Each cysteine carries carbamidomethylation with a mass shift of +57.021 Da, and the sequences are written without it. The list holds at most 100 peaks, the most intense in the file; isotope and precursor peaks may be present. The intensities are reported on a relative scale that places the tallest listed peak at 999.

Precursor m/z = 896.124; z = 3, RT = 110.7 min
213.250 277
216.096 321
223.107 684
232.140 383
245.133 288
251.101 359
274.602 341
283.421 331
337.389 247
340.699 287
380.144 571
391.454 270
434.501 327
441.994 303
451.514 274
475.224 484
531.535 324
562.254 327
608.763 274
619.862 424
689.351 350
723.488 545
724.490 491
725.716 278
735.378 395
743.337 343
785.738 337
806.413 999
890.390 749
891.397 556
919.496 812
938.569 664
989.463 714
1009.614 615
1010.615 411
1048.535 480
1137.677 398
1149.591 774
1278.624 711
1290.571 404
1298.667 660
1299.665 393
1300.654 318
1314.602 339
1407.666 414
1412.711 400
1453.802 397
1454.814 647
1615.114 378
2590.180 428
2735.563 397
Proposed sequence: RLLNLLSQAQTASGPM[Oxidation]VEQASQDGR
Estimated confidence: 0.99
Mods: oxidation on M16 | Monoisotopic mass: 2685.3504 Da | Intensity explained: 40% | Bonds covered: 12 of 24 | Protein: Apolipoprotein A-II (apoa2, A0A671WM58) | Species: Sparus aurata | Residues whose order the peaks leave open: R1-L6, S7-Q8, A12-S13, P15-M16, E18-A20, Q22-D23, G24-R25
Annotation: 216.10 -> internal-ASG | 232.14 -> y2 | 475.22 -> y4 | 562.25 -> y5 | 608.76 -> y11-NH3++ | 619.86 -> b11++ | 723.49 -> b6 | 724.49 -> b6 M+1 | 743.34 -> y7-H2O | 890.39 -> y8 | 891.40 -> y8 M+1 | 938.57 -> b8 | 989.46 -> y9 | 1009.61 -> b9 | 1010.62 -> b9 M+1 | 1137.68 -> b10 | 1290.57 -> y12 | 1453.80 -> b14 | 1454.81 -> b14 M+1

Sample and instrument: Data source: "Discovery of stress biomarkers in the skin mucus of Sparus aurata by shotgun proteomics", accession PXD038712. Source organism: Sparus aurata. Experimental condition: material: skin mucus; treatment: hypoxia. Protein cleavage by trypsin. Instrument = Q Exactive.